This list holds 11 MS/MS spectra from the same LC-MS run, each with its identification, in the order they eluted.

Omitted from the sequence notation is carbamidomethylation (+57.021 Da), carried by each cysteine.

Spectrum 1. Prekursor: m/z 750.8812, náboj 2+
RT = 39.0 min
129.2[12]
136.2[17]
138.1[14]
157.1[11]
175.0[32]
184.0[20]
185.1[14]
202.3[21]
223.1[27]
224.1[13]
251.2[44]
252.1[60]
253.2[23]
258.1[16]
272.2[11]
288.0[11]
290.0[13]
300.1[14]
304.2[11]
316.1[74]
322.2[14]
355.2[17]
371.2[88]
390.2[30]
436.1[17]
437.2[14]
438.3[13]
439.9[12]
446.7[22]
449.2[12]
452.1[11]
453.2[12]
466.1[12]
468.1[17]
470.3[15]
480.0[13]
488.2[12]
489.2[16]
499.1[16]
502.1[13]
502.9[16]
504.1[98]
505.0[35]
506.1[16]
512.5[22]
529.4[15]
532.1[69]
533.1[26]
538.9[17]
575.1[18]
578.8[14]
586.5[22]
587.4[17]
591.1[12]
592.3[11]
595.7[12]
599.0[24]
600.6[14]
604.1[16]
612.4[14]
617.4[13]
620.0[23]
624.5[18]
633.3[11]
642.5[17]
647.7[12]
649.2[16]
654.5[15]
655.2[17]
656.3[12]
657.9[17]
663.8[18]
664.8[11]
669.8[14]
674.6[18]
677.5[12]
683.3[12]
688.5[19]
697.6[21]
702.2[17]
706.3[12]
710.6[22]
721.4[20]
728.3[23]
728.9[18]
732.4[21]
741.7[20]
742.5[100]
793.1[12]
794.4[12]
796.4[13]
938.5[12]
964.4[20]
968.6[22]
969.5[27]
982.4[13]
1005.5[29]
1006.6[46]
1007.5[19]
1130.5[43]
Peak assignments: 371.2 b3 | 316.1 y3-NH3 | 1130.5 y10 | 175.0 y1 | 390.2 y4 | 964.4 b8-H2O | 982.4 b8 | 796.4 b7 | 129.2 a1 | 683.3 b6
Peptide: RVDQSPIWEGSAR (confident)

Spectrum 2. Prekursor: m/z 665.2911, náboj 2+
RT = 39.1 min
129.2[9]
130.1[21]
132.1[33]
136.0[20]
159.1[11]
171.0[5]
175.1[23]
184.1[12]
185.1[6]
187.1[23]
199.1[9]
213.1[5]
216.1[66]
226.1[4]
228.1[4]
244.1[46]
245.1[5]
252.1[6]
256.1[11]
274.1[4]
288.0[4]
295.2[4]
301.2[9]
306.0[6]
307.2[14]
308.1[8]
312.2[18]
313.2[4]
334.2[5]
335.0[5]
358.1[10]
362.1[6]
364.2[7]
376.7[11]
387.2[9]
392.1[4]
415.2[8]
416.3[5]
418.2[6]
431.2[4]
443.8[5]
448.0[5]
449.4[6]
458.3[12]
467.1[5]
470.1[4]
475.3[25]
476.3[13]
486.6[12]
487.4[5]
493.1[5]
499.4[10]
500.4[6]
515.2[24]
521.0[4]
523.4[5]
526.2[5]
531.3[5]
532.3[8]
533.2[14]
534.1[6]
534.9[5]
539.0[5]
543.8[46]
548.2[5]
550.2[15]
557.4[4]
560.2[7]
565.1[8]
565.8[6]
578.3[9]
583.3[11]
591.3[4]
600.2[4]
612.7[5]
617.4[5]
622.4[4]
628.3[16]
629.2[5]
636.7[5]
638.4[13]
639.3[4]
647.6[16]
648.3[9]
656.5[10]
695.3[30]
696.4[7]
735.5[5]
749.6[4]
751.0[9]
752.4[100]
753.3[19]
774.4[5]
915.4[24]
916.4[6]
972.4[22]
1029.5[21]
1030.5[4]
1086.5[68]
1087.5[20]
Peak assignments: 752.4 y6 | 1086.5 y10 | 216.1 a2 | 543.8 y10++ | 244.1 b2 | 695.3 y5 | 475.3 y3 | 915.4 y7 | 515.2 y9++ | 175.1 y1 | 972.4 y8 | 1029.5 y9 | 1087.5 y10 iso1 | 136.0 imm(Y) | 753.3 y6 iso1 | 312.2 y2 | 550.2 a6 | 638.4 y4 | 458.3 y7++ | 376.7 y6++ | 159.1 imm(W) | 358.1 b4 | 656.5 p-H2O++ | 387.2 a5 | 301.2 b3 | 578.3 b6 | 415.2 b5 | 560.2 b6-H2O | 696.4 y5 iso1 | 916.4 y7 iso1 | 1030.5 y9 iso1 | 295.2 y2-NH3 | 639.3 y4 iso1 | 226.1 b2-H2O
Peptide: GWGGGYGGYYHR (confident)

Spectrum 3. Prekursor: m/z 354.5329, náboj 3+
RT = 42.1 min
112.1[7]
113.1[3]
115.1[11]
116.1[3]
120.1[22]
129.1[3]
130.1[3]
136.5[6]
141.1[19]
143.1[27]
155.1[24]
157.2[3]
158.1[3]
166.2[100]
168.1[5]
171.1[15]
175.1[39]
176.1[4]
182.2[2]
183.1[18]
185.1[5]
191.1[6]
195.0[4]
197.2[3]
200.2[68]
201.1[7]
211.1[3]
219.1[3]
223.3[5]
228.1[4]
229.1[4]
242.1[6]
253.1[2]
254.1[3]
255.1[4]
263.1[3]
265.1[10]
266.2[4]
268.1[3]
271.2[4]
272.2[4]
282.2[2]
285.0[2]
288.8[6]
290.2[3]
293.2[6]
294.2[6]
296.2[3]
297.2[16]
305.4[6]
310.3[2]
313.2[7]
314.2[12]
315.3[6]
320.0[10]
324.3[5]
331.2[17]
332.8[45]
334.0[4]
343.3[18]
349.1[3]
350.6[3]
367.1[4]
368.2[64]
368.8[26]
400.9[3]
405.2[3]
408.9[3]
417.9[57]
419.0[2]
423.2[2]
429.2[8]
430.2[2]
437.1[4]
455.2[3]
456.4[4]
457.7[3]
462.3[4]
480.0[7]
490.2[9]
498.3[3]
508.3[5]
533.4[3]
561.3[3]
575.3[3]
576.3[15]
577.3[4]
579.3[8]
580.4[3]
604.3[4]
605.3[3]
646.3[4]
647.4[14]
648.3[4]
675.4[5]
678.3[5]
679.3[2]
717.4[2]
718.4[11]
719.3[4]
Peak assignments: 166.2 y2++ | 368.2 y6++ | 417.9 y7++ | 332.8 y5++ | 175.1 y1 | 120.1 imm(F) | 331.2 y2 | 297.2 y4++ | 576.3 y4-NH3 | 647.4 y5-NH3 | 314.2 y2-NH3 | 718.4 y6-NH3 | 577.3 y4-NH3 iso1 | 228.1 b2 | 648.3 y5-NH3 iso1 | 719.3 y6-NH3 iso1
Peptide: NIVAAFDRR (confident)

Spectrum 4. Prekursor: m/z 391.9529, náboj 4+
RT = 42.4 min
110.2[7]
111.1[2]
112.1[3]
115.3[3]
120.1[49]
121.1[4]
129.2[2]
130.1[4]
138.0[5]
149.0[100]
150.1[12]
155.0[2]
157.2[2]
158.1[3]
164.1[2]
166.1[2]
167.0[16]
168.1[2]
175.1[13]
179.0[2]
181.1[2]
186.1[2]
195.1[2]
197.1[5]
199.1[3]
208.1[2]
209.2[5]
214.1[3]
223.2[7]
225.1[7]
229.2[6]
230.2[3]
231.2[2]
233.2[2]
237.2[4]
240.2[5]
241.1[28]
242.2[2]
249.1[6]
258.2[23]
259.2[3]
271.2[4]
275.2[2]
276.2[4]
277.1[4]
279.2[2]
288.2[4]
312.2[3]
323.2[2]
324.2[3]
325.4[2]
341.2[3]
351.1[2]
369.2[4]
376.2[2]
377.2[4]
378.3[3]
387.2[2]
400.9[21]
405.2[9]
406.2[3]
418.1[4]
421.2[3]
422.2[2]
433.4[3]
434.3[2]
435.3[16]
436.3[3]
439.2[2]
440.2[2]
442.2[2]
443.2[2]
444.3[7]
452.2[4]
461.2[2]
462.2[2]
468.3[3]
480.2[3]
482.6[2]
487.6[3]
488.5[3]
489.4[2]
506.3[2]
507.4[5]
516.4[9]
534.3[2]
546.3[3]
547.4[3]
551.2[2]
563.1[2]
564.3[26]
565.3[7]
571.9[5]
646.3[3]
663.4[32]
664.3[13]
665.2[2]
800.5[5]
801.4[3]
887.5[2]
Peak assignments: 120.1 imm(F) | 663.4 y5 | 241.1 b2-NH3 | 564.3 y4 | 258.2 b2 | 400.9 y6++ | 435.3 y3 | 664.3 y5 iso1 | 175.1 y1 | 405.2 b3 | 516.4 y9++ | 565.3 y4 iso1 | 240.2 b2-H2O | 800.5 y6 | 377.2 a3 | 288.2 y2 | 546.3 y4-H2O | 158.1 y1-NH3 | 406.2 b3 iso1 | 801.4 y6 iso1 | 436.3 y3 iso1 | 534.3 b4 | 887.5 y7
Peptide: TRFEGSSHVEFLR (confident)

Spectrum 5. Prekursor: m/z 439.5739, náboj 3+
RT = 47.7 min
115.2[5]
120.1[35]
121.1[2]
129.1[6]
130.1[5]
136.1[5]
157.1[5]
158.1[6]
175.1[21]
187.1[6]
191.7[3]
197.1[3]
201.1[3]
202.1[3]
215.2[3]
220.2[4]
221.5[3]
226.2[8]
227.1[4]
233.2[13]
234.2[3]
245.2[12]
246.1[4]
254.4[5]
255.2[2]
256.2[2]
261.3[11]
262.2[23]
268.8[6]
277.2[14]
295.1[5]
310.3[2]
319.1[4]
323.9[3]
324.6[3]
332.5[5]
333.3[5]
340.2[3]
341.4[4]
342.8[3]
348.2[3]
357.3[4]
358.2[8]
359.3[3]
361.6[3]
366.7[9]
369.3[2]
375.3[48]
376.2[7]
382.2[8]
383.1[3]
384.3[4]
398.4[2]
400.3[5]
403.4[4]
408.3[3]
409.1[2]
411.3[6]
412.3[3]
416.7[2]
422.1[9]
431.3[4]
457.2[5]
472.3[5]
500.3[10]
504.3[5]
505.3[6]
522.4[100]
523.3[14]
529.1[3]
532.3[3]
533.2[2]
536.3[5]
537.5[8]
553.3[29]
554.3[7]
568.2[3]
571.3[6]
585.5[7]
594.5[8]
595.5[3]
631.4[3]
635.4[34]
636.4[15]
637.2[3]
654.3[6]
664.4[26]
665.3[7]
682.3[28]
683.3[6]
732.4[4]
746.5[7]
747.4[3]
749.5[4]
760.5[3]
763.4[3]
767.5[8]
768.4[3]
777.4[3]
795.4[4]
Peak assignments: 522.4 y4 | 375.3 y3 | 120.1 imm(F) | 635.4 y5 | 682.3 b6 | 664.4 b6-H2O | 262.2 y2 | 175.1 y1 | 636.4 y5 iso1 | 523.3 y4 iso1 | 245.2 y2-NH3 | 358.2 y3-NH3 | 376.2 y3 iso1 | 683.3 b6 iso1 | 457.2 b4 | 400.3 b3 | 795.4 b7 | 763.4 y6 | 359.3 y3-NH3 iso1
Peptide: ENRGPQIFLSR (confident)

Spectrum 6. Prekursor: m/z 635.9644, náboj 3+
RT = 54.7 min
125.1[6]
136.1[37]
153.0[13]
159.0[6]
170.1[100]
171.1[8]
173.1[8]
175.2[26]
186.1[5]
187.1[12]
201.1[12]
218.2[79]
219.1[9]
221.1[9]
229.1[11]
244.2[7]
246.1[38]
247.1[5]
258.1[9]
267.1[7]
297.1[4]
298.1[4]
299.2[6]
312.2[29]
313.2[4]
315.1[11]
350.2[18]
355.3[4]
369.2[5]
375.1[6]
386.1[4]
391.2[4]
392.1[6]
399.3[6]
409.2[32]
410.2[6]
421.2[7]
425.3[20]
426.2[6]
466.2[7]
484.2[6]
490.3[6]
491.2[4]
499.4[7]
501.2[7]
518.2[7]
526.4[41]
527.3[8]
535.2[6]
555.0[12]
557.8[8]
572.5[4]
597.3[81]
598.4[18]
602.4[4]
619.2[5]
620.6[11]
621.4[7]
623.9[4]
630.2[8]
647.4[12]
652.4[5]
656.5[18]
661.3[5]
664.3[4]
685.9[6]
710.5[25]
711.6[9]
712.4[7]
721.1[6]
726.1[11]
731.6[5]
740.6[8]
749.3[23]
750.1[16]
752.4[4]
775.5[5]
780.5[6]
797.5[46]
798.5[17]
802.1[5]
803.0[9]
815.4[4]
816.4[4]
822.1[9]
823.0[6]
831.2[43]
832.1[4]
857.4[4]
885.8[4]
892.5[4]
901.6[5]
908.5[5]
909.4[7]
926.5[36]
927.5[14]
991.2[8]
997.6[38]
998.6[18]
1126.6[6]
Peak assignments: 597.3 y5 | 218.2 a2 | 797.5 y7 | 831.2 y15++ | 526.4 y4 | 246.1 b2 | 997.6 y9 | 136.1 imm(Y) | 926.5 y8 | 409.2 b3 | 312.2 y2 | 175.2 y1 | 710.5 y6 | 749.3 y14++ | 425.3 y3 | 998.6 y9 iso1 | 598.4 y5 iso1 | 656.5 y12++ | 798.5 y7 iso1 | 927.5 y8 iso1 | 647.4 y12-H2O++ | 229.1 b2-NH3 | 822.1 y15-H2O++ | 711.6 y6 iso1 | 740.6 y14-H2O++ | 630.2 p-H2O+++ | 527.3 y4 iso1 | 909.4 b8 | 499.4 y9++ | 466.2 b4 | 721.1 y13++ | 410.2 b3 iso1 | 426.2 y3 iso1 | 1126.6 y10 | 391.2 b3-H2O
Peptide: NMYGEANEAESIATIHR (confident)

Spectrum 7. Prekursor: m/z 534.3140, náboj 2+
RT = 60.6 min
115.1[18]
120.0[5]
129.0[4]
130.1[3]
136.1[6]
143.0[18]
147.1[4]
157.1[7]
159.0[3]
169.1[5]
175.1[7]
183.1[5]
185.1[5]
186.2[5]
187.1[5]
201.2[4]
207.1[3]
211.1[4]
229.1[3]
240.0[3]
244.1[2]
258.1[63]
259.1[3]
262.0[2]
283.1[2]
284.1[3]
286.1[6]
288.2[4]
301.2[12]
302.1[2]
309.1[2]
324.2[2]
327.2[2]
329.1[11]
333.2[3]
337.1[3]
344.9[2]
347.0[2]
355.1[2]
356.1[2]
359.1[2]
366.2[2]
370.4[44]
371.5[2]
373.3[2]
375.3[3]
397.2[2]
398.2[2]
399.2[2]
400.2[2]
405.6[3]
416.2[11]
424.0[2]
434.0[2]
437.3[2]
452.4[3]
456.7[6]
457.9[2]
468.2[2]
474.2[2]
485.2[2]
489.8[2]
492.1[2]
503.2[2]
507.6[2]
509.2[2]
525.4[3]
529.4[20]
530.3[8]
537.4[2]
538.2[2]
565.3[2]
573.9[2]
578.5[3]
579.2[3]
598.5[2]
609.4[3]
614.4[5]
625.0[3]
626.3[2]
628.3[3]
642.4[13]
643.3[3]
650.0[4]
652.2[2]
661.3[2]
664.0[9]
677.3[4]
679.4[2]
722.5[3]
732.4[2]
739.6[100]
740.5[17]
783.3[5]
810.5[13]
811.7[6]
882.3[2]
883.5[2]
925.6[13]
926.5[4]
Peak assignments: 739.6 y6 | 258.1 b3 | 370.4 y6++ | 529.4 y4 | 143.0 b2 | 115.1 a2 | 740.5 y6 iso1 | 925.6 y8 | 810.5 y7 | 642.4 y5 | 301.2 a4 | 329.1 b4 | 416.2 y3 | 530.3 y4 iso1 | 175.1 y1 | 157.1 y1-H2O | 811.7 y7 iso1 | 288.2 y2 | 926.5 y8 iso1 | 643.3 y5 iso1 | 240.0 b3-H2O
Peptide: AADAPLIQLR (confident)

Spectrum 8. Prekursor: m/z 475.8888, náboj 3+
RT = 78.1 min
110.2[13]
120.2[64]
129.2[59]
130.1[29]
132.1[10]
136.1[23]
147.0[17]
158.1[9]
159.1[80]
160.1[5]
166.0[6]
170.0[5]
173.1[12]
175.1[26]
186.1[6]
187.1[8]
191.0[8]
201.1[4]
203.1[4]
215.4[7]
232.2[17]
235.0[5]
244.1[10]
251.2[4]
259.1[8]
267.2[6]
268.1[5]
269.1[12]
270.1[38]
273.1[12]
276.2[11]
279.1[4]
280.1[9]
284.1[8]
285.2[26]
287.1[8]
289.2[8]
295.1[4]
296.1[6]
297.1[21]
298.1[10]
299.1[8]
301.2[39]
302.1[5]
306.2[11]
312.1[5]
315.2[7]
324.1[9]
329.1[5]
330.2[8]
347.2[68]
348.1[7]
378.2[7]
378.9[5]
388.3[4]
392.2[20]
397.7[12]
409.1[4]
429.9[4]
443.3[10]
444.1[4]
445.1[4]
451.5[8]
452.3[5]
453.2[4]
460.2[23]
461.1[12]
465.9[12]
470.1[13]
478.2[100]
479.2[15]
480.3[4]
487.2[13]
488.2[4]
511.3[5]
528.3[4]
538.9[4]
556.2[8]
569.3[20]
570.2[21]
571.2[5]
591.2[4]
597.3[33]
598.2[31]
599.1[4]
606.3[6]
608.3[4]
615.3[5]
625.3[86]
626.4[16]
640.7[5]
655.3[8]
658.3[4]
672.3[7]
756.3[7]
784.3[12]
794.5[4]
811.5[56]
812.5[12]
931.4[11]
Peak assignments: 478.2 y4 or b3 | 625.3 y5 | 159.1 imm(W) | 347.2 y3 | 120.2 imm(F) | 811.5 y6 | 597.3 b4-H2O | 175.1 y1 | 460.2 b3-H2O or y4-H2O | 136.1 imm(Y) | 297.1 b2-H2O | 392.2 b5-H2O++ | 470.1 p-H2O+++ | 110.2 imm(H) | 465.9 b6-H2O++ or y7-H2O++ | 812.5 y6 iso1 | 276.2 y2 | 931.4 y7-NH3 or b6-NH3 | 158.1 y1-NH3 or b2++ | 259.1 y2-NH3 | 556.2 y8++ | 330.2 y3-NH3 | 315.2 b2 | 615.3 b4
Peptide: QWYHWFMATR (confident)

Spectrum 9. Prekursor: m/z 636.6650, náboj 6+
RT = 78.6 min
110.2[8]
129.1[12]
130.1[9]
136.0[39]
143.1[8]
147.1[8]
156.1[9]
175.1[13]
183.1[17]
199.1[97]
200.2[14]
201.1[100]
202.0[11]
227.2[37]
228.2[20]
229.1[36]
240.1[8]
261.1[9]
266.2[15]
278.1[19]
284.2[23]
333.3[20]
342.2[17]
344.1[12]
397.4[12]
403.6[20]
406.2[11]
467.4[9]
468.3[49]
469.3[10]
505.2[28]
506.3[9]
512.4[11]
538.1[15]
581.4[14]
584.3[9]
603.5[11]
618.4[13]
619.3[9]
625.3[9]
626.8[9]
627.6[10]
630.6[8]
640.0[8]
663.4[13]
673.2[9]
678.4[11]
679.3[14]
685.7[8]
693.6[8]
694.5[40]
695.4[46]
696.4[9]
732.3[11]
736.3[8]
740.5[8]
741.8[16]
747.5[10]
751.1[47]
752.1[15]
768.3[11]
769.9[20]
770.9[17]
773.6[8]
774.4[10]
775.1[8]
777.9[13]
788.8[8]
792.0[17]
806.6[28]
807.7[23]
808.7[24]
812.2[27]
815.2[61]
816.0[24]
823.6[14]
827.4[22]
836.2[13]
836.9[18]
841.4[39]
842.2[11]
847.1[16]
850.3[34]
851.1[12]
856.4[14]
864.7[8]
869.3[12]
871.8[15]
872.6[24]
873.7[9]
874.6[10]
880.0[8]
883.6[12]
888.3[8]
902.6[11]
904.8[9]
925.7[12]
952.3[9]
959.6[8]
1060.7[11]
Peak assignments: 199.1 a2 | 468.3 y4 | 695.4 y6 | 227.2 b2 | 284.2 y2 | 342.2 b3 | 266.2 y2-H2O | 581.4 y5 | 823.6 y7 | 397.4 y3 | 469.3 y4 iso1 | 696.4 y6 iso1 | 110.2 imm(H) | 147.1 y1 | 143.1 y2++
Peptide: LLDLDSSLSARKELANELGVHAAEDGSAEQNIALHK (probable)

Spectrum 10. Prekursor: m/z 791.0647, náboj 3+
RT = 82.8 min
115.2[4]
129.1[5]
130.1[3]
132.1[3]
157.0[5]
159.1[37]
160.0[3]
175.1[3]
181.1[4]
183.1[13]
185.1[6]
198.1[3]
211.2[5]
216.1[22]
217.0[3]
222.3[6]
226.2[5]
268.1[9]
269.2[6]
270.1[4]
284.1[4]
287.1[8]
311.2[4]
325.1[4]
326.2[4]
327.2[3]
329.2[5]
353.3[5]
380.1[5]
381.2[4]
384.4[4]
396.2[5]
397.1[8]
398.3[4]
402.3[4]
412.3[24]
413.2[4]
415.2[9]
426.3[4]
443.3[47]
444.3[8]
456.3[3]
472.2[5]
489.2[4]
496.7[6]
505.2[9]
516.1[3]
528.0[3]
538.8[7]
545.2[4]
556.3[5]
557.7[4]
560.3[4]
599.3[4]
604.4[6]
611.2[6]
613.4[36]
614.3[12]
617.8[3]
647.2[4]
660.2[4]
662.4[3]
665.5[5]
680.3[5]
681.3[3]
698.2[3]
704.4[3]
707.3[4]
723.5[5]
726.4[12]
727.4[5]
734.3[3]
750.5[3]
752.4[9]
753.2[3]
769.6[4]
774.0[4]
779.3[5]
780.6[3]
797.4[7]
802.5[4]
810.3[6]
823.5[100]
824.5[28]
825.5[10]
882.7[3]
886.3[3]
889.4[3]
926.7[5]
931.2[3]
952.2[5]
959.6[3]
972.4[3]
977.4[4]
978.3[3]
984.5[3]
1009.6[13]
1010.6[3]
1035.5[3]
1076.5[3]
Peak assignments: 823.5 y9 | 443.3 y5 | 159.1 imm(W) | 613.4 y7 | 824.5 y9 iso1 | 412.3 y9++ | 216.1 b2 | 1009.6 y10 | 726.4 y8 | 614.3 y7 iso1 | 752.4 b8 | 415.2 b5 | 505.2 y10++ | 444.3 y5 iso1 | 397.1 b5-H2O | 287.1 b3 | 556.3 y6 | 727.4 y8 iso1 | 426.3 y5-NH3 | 977.4 b10 | 753.2 b8 iso1 | 175.1 y1 | 1010.6 y10 iso1 | 198.1 b2-H2O | 978.3 b10 iso1 | 1076.5 b11 | 734.3 b8-H2O
Peptide: SQAGASYSPQVASQWPIGLPGGGR (confident)

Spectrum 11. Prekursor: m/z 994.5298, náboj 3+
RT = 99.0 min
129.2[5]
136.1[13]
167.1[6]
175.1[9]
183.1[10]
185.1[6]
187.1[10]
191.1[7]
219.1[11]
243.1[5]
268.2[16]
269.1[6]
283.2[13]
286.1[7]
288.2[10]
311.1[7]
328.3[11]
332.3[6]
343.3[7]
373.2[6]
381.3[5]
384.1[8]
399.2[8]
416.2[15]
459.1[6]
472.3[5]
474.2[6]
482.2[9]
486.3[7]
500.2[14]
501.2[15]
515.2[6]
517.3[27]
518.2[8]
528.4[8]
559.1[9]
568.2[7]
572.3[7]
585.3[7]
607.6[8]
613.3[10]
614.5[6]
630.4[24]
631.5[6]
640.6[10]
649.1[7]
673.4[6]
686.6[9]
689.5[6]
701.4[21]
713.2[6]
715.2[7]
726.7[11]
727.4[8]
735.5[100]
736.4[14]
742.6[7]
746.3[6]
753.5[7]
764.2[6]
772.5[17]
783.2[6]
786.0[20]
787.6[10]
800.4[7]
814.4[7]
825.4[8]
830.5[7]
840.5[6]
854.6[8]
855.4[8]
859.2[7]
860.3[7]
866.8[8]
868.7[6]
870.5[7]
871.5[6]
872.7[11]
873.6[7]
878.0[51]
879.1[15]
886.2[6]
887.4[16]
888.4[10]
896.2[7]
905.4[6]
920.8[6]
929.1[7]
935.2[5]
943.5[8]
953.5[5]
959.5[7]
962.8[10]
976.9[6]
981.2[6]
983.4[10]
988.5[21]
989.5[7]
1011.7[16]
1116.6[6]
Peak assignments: 735.5 y14++ | 878.0 y17++ | 517.3 y4 or b5 | 630.4 y5 or b6 | 701.4 y6 | 988.5 y9 | 786.0 y15++ | 772.5 y7 | 1011.7 y20++ | 887.4 y8 | 416.2 y3 | 500.2 b5-NH3 or y4-NH3 | 219.1 b2 | 288.2 y2 | 983.4 y19++ | 613.3 b6-NH3 or y5-NH3 | 888.4 y8 iso1 | 175.1 y1 | 943.5 b10-NH3 | 191.1 a2 | 989.5 y9 iso1 | 800.4 b8-H2O | 332.3 b3 | 1116.6 y10
Peptide: AFLANLTSAAGPLPSTPGQAQTDAALTQLR (confident)

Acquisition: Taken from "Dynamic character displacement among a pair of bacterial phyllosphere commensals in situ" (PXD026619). Species listed for the study: Rhizobium sp. Leaf68 and Sphingomonas sp. Leaf257. The peptides result from digestion with trypsin. Mass spectrometer Orbitrap Fusion, fragmentation HCD. The fragment scans are low resolution (about ±0.5 m/z).